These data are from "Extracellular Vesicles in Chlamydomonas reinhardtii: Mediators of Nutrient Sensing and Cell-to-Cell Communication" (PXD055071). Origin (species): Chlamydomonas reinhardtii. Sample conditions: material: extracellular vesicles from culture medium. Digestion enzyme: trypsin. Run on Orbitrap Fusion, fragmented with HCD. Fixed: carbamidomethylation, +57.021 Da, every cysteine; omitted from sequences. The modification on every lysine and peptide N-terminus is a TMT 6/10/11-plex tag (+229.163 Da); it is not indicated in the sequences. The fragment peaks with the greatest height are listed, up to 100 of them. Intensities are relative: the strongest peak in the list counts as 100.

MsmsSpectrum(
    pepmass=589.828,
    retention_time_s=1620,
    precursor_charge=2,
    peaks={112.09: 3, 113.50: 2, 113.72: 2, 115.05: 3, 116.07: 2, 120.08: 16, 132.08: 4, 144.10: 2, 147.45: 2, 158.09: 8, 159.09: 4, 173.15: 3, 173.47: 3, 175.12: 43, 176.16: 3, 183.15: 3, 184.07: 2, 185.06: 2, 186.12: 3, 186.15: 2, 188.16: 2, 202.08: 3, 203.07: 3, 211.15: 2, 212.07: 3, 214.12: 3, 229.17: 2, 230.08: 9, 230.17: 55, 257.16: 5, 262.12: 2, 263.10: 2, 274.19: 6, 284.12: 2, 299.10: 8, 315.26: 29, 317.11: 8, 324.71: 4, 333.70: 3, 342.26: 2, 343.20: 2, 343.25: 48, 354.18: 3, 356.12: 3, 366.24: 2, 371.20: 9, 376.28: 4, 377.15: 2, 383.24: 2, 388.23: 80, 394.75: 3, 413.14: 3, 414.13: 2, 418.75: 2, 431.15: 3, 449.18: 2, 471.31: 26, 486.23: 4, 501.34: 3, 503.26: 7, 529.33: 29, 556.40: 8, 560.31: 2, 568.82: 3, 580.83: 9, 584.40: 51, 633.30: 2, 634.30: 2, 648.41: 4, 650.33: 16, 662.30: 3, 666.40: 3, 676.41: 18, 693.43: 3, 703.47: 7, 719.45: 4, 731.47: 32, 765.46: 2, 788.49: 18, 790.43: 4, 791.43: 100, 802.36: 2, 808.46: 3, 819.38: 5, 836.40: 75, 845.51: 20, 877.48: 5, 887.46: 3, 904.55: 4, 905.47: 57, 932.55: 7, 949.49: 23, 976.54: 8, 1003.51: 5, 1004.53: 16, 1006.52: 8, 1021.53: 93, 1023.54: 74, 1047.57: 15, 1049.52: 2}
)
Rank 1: IWFDNVR
Conf.: uncertain
Close rivals: LWFDNVR, uncertain
The sequence fits with Ile and with Leu.
Neutral mass: 1177.641 Da
Fragment matches (top candidate): 112.09 immonium R-NH3, 120.08 immonium F, 158.09 y1-NH3, 159.09 immonium W, 175.12 y1, 186.12 int(NV-CO), 202.08 int(DN-CO), 214.12 int(NV), 230.08 int(DN), 230.17 intact tag, 257.16 y2-NH3, 263.10 int(FD), 274.19 y2, 315.26 a1, 343.25 b1, 371.20 y3-NH3, 377.15 int(FDN), 388.23 y3, 449.18 int(WFD), 486.23 y4-NH3, 501.34 a2, 503.26 y4, 529.33 b2, 580.83 parent-H2O 2+, 633.30 y5-NH3, 648.41 a3, 650.33 y5, 676.41 b3, 791.43 b4, 819.38 y6-NH3, 836.40 y6, 877.48 a5, 887.46 b5-H2O, 905.47 b5